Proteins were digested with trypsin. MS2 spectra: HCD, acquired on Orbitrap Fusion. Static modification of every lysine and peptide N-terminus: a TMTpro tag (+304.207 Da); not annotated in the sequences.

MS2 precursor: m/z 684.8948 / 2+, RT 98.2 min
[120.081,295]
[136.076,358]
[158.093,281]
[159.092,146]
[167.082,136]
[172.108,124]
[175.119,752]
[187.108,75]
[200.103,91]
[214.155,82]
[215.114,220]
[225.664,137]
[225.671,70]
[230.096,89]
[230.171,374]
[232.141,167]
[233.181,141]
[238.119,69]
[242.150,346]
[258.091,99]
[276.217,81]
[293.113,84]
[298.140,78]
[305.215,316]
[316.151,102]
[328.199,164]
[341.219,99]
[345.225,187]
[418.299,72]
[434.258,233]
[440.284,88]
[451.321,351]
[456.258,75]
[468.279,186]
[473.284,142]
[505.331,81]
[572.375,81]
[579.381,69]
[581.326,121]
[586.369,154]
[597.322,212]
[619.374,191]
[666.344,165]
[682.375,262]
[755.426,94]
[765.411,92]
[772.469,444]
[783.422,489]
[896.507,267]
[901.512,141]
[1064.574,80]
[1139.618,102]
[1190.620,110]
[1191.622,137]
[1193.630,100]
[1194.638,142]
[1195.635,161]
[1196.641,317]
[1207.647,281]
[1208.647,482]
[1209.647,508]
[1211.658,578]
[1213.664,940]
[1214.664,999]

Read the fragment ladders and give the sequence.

The precursor ion at m/z 684.8948 carries charge 2+, so its neutral mass is 1367.775 Da.

The y series goes from the C-terminus, and its starting value is water plus a proton (19.018):
y1 175.119: +156.101 = R
y2 232.141: +57.022 = G
y3 345.225: +113.084 = L/I
y4 473.284: +128.059 = Q
y5 586.369: +113.085 = L/I
y7 772.469: +186.100 = a gap consistent with S + V
y8 901.512: +129.043 = E
Difference between MH+ and the last y ion: 467.27 = Y with the terminal +304.21

The b series is read from the N-terminus and starts from a proton (1.007):
b1 468.279: +467.272 = Y with the terminal +304.21
b2 597.322: +129.043 = E
b4 783.422: +186.100 = a gap consistent with S + V
b5 896.507: +113.085 = L/I

Combined: YE{186.100}LQLGR. These steps give only the mass of each gap. Any L could be I.

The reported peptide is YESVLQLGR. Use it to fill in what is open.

- SV: calculated 186.100, observed 186.100
The whole peptide comes to 1367.773 Da, against 1367.775 measured.

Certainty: 0.99
Peak labels: y1 = 175.119; b4 = 783.422; y7 = 772.469; immonium Y = 136.076; intact tag = 305.215; y1-NH3 = 158.093; b5 = 896.507; y2-NH3 = 215.114; b2 = 597.322; y3 = 345.225; b1 = 468.279; y2 = 232.141; b3-H2O = 666.344; y3-NH3 = 328.199; y5 = 586.369; y4 = 473.284; y8 = 901.512; internal ESV = 316.151; internal VLQ = 341.219; a4 = 755.426; b4-H2O = 765.411; a1 = 440.284; internal ESV-H2O = 298.140; y4-NH3 = 456.258